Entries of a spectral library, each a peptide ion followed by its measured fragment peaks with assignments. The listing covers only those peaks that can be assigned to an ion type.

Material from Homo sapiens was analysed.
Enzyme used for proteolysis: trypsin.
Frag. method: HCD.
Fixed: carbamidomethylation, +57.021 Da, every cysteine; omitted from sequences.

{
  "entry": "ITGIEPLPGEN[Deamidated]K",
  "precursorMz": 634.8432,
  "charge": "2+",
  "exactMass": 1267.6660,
  "peaks": [[545.259,9999,"y5"],[755.397,6259,"y7"],[254.151,3457,"b3-18"],[1054.546,2536,"y10"],[215.140,2483,"b2"],[187.145,2473,"a2"],[866.429,2395,"y8-18"],[399.152,2331,"internal PGEN[Deamidated]"],[272.161,1857,"b3"],[527.248,1774,"y5-18"],[357.251,1594,"a4"],[143.118,1579,"internal GI-28"],[401.204,1305,"internal TGIE"],[284.125,1256,"internal PGE"],[884.440,1210,"y8"],[197.129,823,"b2-18"],[262.140,788,"y2"],[171.113,679,"internal GI"],[658.344,566,"y6"],[1155.596,532,"y11"],[243.135,511,"internal IE"],[147.113,435,"y1"],[448.205,429,"y4"],[244.166,420,"a3"],[129.103,374,"y1-18"],[737.384,353,"y7-18"],[155.082,333,"internal PG"],[385.246,313,"b4"],[159.077,287,"internal TG"]]
}
ID confidence: confident, 99%

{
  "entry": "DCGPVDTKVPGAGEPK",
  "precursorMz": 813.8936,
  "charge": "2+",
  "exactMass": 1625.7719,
  "peaks": [[244.165,9999,"y2"],[655.339,9955,"y7"],[129.102,4384,"y1-18"],[412.180,2671,"internal PGAGE"],[983.546,2553,"y10"],[226.155,2347,"y2-18"],[676.358,2269,"y14^2"],[754.401,2219,"y8"],[1098.563,2055,"y11"],[972.437,2043,"b9"],[312.155,1880,"internal PVD"],[369.176,1793,"internal GPVD"],[147.113,1010,"y1"],[529.209,1007,"b5"],[647.852,925,"y13^2"],[756.373,914,"y15^2"],[954.439,814,"b9-18"],[1383.601,686,"b14"],[430.224,677,"y4"],[944.448,626,"a9"],[805.375,565,"parent-17^2"],[155.080,551,"internal GP"],[637.329,518,"y7-18"],[501.205,477,"a5"],[276.065,467,"b2"]]
}
ID confidence: confident, 99%

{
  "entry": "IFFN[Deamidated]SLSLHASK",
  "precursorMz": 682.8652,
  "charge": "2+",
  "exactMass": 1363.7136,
  "peaks": [[233.165,9999,"a2"],[1104.568,8149,"y10"],[261.160,6664,"b2"],[120.081,5800,"immonium F"],[642.354,3986,"y6"],[957.500,3142,"y9"],[842.471,2805,"y8"],[755.438,2221,"y7"],[305.182,2107,"y3"],[442.240,1770,"y4"],[234.145,811,"y2"],[1251.645,659,"y11"],[147.113,586,"y1"],[555.329,511,"y5"],[523.254,480,"b4"],[939.488,455,"y9-18"],[129.102,270,"y1-18"]]
}
ID confidence: confident, 99%